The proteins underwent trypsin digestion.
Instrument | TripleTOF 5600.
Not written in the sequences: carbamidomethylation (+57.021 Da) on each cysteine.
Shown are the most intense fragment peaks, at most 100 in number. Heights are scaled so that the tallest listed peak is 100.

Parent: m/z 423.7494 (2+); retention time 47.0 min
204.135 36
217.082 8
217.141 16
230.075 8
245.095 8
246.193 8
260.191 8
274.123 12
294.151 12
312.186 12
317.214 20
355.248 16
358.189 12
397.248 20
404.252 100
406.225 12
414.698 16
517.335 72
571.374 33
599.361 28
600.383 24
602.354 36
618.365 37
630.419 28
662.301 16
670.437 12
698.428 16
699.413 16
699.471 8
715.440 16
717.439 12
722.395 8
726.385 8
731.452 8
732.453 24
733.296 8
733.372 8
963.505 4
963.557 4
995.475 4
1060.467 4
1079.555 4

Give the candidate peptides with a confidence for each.
ESILSLGK - 99%

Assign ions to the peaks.
204.135 is y2; 217.082 is b2; 317.214 is y3; 404.252 is y4; 517.335 is y5; 630.419 is y6; 717.439 is y7

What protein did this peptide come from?
NACHT domain-containing protein (A0A8K9XA72), residues 513 to 520; it is shared, with other genes numbering 147.

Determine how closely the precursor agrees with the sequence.
Calculation gives m/z 423.7502, hence an error of -1.9 ppm.

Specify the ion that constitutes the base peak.
The ion observed at m/z 404.252 is y4. It represents the last 4 residues (SLGK), charge 1+.

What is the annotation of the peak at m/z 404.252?
The peak at m/z 404.252 is assigned to y4, which represents the last 4 residues (SLGK), charge 1+.